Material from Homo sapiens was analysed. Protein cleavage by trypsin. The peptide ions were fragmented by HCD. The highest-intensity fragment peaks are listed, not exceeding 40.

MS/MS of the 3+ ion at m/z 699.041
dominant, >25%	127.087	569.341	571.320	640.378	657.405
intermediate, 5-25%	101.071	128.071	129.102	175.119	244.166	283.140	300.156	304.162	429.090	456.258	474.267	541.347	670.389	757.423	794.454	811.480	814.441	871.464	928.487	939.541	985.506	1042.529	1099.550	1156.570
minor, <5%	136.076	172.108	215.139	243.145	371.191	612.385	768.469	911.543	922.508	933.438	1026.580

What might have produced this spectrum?
- RGEIIAK(+43.01)QGGGGGGGSVPGIER 0.90
- (+43.01)-RGEIIAKQGGGGGGGSVPGIER 0.05

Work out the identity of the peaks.
y5 571.32; b6 640.38; b5 569.34; b7 811.48; y14 1156.57; y9 871.46; y8 814.44; y11 985.51; y10 928.49; y1 175.12; b7-NH3 794.45; y12 1042.53; y6 670.39; b8 939.54; y7 757.42; y2 304.16; y13 1099.55; b4 456.26; y4 474.27; a5 541.35; immonium Q 101.07; internal GEI 300.16; b8-NH3 922.51; a6 612.39; internal AK(+43.01) 243.15; a8 911.54

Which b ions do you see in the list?
b4, b5, b6, b7 and b8.